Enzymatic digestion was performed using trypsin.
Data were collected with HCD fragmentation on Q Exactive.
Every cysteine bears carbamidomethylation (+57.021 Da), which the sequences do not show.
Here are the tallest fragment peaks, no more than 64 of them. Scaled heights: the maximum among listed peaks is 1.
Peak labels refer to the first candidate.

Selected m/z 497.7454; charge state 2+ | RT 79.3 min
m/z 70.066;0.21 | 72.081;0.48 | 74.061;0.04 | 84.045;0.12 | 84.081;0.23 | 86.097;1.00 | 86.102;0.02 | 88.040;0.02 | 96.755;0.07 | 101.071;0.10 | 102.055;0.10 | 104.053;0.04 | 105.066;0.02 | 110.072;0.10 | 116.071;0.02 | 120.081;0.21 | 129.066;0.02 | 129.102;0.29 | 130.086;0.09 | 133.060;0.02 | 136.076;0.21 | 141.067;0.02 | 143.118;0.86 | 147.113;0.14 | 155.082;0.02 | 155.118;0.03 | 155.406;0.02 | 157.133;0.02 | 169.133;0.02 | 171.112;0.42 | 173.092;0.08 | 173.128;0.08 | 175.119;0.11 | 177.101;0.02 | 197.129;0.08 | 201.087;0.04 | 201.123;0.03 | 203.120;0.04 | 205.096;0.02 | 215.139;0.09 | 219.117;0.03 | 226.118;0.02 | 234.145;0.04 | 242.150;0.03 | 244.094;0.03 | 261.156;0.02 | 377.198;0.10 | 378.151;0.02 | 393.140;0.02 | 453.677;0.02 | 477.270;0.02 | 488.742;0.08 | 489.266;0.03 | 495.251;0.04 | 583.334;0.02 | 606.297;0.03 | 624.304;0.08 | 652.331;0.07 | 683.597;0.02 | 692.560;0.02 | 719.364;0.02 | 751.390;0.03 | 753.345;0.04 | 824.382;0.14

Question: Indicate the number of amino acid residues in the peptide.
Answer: 9 amino acid residues.

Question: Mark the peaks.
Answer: 84.045 -> immonium E-H2O, 84.081 -> immonium K-NH3, 86.097 -> immonium L/I, 102.055 -> immonium E, 120.081 -> immonium F, 129.102 -> y1-H2O, 130.086 -> y1-NH3, 143.118 -> a2, 147.113 -> y1, 171.112 -> b2, 173.092 -> AE-CO internal, 201.087 -> AE internal, 234.145 -> y2, 242.150 -> b3, 244.094 -> EN internal, 488.742 -> precursor-H2O++, 495.251 -> y4, 606.297 -> y5-H2O, 624.304 -> y5, 753.345 -> y6, 824.382 -> y7

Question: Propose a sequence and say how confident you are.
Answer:
1. GLAEENFSK: 0.99

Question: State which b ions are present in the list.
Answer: b2 and b3.

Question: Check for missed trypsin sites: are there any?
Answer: Missed cleavages: none.